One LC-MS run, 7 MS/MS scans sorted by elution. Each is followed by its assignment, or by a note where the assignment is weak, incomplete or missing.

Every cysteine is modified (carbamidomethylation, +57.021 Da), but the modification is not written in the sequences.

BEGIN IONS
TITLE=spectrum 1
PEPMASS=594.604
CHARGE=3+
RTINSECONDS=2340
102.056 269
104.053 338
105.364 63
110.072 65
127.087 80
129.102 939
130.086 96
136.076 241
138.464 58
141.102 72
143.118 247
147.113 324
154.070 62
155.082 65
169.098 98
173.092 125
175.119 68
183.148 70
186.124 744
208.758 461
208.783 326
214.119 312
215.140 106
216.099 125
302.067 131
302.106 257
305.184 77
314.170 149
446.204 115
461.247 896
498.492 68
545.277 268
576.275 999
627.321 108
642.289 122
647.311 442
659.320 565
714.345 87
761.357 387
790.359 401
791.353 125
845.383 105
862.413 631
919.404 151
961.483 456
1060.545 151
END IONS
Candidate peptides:
* KGEMVNMETNAN(deam)GQTR at M+1 - 90%
Modifications: deamidation on N12 | Elemental formula: C69H117N23O28S2 | Bonds covered: 11 of 15 | Protein: Large ribosomal subunit assembly factor BipA (bipA, A0A3Q8CM46) | Protein positions: 427-442
Fragment annotation: {"y1": 175.119, "y4": 461.247, "y5": 576.275, "y6": 647.311, "y7": 761.357, "b2": 186.124, "b4": 446.204, "b5": 545.277, "b6": 659.320, "b7": 790.359, "b8": 919.404, "y8-NH3": 845.383, "b2-NH3": 169.098, "b6-NH3": 642.289, "VN internal": 214.119, "TN internal": 216.099, "imm. E": 102.056, "imm. M": 104.053}

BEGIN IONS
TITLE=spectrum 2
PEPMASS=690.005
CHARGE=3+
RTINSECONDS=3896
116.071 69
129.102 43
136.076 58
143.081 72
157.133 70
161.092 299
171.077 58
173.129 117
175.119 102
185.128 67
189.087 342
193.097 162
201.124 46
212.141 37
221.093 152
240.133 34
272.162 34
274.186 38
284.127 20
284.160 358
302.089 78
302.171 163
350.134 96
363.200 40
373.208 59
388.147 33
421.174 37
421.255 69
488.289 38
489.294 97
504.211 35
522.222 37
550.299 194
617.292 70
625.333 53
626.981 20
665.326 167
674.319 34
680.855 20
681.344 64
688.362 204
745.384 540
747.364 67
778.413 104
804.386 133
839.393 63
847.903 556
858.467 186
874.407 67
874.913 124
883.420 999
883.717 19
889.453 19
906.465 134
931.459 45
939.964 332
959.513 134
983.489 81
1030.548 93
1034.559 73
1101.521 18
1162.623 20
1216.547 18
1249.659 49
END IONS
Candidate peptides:
* TSIASNDESQKQIDEFVR at M+1 - 99%
Modifications: none | Elemental formula: C86H139N25O34 | Bonds covered: 16 of 17 | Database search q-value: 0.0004 | Protein: Glucose-6-phosphate 1-dehydrogenase (zwf, A0A3S6QX85) | Protein positions: 61-78
Fragment annotation: {"y1": 175.119, "y2": 274.186, "y3": 421.255, "y4": 550.299, "y5": 665.326, "y6": 778.413, "y7": 906.465, "y8": 1034.559, "y9": 1162.623, "y10": 1249.659, "y10^2+": 625.333, "y12^2+": 747.364, "y13^2+": 804.386, "y14^2+": 847.903, "y15^2+": 883.420, "y16^2+": 939.964, "y16^3+": 626.981, "y17^2+": 983.489, "b2": 189.087, "b3": 302.171, "b4": 373.208, "y11-H2O^2+": 680.855, "y11-NH3^2+": 681.344, "y14-NH3^2+": 839.393, "y15-H2O^2+": 874.407, "y15-NH3^2+": 874.913, "y16-NH3^2+": 931.459, "b2-H2O": 171.077, "b3-H2O": 284.160, "a2": 161.092, "IA-CO internal": 157.133, "SI-CO internal": 173.129, "IA internal": 185.128, "SI internal": 201.124, "SIA internal": 272.162, "ASND internal": 388.147}

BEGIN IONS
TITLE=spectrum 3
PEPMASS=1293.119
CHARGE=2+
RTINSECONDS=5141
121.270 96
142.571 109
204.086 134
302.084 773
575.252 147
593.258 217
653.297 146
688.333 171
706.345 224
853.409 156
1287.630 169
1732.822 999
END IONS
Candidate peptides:
* TTGTSYIQPGYQLGTYSLNYNDK at M+1 - 60%
Fragment annotation: {"y5": 653.297, "y7": 853.409, "y11": 1287.630, "y15": 1732.822, "b6-H2O": 593.258, "b7-H2O": 706.345}

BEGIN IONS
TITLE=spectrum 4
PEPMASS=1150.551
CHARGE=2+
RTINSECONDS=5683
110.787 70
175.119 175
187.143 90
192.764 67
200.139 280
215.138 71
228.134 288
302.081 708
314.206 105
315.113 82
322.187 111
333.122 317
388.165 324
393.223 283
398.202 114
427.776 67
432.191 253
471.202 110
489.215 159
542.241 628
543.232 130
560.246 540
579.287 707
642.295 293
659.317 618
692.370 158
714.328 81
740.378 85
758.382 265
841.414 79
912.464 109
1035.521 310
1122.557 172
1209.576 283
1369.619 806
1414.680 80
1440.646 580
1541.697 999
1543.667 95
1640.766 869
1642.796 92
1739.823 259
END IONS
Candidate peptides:
* NICTAVVTACSSGTNAIGEAFR at M+1 - 99%
Modifications: only the fixed ones | Elemental formula: C94H155N29O34S2 | Bonds covered: 16 of 21 | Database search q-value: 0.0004 | Protein: 3-oxoacyl-[acyl-carrier-protein] synthase 2 (BSQ49_03615, A0A3S6QND6) | Protein positions: 153-174
Fragment annotation: {"y1": 175.119, "y2": 322.187, "y3": 393.223, "y5": 579.287, "y6": 692.370, "y10": 1035.521, "y11": 1122.557, "y12": 1209.576, "y13": 1369.619, "y14": 1440.646, "y15": 1541.697, "y16": 1640.766, "y17": 1739.823, "b2": 228.134, "b3": 388.165, "b4": 489.215, "b5": 560.246, "b6": 659.317, "b7": 758.382, "b4-H2O": 471.202, "b5-H2O": 542.241, "b6-NH3": 642.295, "b7-H2O": 740.378, "b8-H2O": 841.414, "b9-H2O": 912.464, "a2": 200.139, "CTA-H2O internal": 315.113, "CTA internal": 333.122, "CTAV internal": 432.191}

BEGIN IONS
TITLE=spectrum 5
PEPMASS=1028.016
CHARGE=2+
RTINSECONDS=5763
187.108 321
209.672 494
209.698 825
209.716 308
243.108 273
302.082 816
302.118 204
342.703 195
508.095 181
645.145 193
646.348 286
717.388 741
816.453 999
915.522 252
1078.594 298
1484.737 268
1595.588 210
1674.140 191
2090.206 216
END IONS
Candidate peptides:
* DVQNLDYQYVVATDLAAR at M+1 - 90%
Modifications: none | Elemental formula: C90H140N24O31 | Bonds covered: 6 of 17 | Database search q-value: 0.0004 | Protein: DEAD-box ATP-dependent RNA helicase CshB (cshB, A0A3S6QNE5) | Protein positions: 290-307
Fragment annotation: {"y6": 646.348, "y7": 717.388, "y8": 816.453, "y9": 915.522, "y10": 1078.594, "y13": 1484.737, "a2": 187.108, "QN internal": 243.108}

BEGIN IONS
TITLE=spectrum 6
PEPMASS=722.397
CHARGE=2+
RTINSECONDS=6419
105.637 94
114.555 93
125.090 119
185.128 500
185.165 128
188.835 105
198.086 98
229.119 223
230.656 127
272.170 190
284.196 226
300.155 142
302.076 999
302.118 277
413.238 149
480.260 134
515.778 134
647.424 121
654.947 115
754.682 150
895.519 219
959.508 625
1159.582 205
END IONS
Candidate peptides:
* ALVEAPVM(ox)WAALR at M+1 - 85%
Modifications: oxidation on M8 | Elemental formula: C66H107N17O17S | Bonds covered: 4 of 12 | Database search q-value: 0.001 | Protein: Fructosamine deglycase (BSQ49_12370, A0A3Q8CB36) | Protein positions: 295-307
Fragment annotation: {"y8": 959.508, "y8^2+": 480.260, "y9^2+": 515.778, "y10": 1159.582, "b2": 185.128, "b3": 284.196, "b4": 413.238, "VEA internal": 300.155}

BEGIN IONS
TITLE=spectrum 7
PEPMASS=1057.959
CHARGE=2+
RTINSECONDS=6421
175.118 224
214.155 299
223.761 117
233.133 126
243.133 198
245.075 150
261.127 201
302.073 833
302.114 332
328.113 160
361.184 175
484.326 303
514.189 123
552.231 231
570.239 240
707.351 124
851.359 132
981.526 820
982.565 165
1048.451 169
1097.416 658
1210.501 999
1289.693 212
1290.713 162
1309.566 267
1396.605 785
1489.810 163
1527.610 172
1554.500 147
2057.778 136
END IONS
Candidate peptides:
* QLDETMSVLDMTEEMADR at M+1 - 90%
Modifications: none | Elemental formula: C84H140N22O35S3 | Bonds covered: 7 of 17 | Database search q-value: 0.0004 | Protein: Fe-S cluster assembly ATPase SufC (BSQ49_06985, A0A3Q8CXP5) | Protein positions: 123-140
Fragment annotation: {"y1": 175.118, "y3": 361.184, "y7": 851.359, "y9": 1097.416, "y10": 1210.501, "y11": 1309.566, "y12": 1396.605, "b5-NH3": 570.239, "a2": 214.155, "p-H2O^2+": 1048.451, "DE internal": 245.075}

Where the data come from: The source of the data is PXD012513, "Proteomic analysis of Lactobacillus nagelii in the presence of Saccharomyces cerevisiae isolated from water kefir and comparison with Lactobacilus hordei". Cleavage enzyme: trypsin. Setup: Q Exactive HF, HCD.